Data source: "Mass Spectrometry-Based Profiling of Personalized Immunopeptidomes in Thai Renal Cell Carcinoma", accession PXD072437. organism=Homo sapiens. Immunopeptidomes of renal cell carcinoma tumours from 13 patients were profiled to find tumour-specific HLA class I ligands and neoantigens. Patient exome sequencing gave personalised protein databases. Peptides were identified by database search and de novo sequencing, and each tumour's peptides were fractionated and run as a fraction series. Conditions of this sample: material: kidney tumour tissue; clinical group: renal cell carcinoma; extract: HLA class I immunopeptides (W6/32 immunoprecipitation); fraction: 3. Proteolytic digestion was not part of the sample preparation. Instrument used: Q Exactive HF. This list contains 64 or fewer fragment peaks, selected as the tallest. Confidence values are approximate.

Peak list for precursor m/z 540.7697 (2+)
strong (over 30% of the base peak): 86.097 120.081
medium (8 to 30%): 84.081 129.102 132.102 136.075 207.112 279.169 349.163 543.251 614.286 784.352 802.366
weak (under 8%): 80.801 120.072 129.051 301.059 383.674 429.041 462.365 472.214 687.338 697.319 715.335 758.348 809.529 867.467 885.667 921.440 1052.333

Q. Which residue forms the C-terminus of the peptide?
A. L/I (leucine or isoleucine).

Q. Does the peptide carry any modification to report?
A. No modifications to list.

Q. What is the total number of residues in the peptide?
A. 10 residues in total.

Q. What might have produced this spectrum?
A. READAATSFL - secure

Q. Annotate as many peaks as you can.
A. 132.102 y1; 279.169 y2; 472.214 b4; 543.251 b5; 614.286 b6; 715.335 b7; 802.366 b8; 697.319 b7-H2O; 349.163 b7-H2O^2+; 784.352 b8-H2O; 687.338 a7; 86.097 immonium L/I; 120.081 immonium F

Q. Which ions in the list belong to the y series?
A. y1 and y2.

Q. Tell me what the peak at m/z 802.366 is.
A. The identity of the m/z 802.366 peak is b8: the first 8 residues (READAATS), charge 1+.

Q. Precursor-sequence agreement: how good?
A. With a calculated m/z of 540.7696, the error comes to +0.1 ppm.